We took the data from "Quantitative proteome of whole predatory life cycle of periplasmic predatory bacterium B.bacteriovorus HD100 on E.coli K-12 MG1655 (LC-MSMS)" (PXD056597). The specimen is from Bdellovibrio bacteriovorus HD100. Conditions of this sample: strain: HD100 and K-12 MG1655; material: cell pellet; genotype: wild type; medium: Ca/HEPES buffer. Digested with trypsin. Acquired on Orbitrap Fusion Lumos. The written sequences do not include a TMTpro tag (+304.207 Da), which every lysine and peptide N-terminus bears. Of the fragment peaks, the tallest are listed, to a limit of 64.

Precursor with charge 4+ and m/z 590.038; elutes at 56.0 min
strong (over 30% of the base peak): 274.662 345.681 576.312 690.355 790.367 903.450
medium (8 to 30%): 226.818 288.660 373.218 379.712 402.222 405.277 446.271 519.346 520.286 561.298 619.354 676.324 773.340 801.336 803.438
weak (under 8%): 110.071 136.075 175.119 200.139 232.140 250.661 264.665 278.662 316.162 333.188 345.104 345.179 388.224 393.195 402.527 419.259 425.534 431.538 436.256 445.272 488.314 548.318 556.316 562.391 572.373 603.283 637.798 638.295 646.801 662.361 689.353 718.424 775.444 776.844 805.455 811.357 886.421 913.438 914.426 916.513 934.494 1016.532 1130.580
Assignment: NHYYEGHSMESVVFPTR (prob. 90%)
Calculated monoisotopic mass: 2356.1231 Da; Intensity explained: 13%; Cleavages seen: 11 of 16; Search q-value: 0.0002; Measured neutral mass: 2356.123 Da; Order taken from the database: Y3-H7, P15-T16
Assignments: 175.119 y1; 373.218 y3; 520.286 y4; 619.354 y5; 718.424 y6; 805.455 y7; 934.494 y8; 419.259 b1; 556.316 b2; 278.662 b2++; 603.283 b7++; 402.527 b7+++; 646.801 b8++; 431.538 b8+++; 776.844 b10++; 637.798 b8-H2O++; 638.295 b8-NH3++; 811.357 b11-H2O++; 110.071 H immonium; 136.075 Y immonium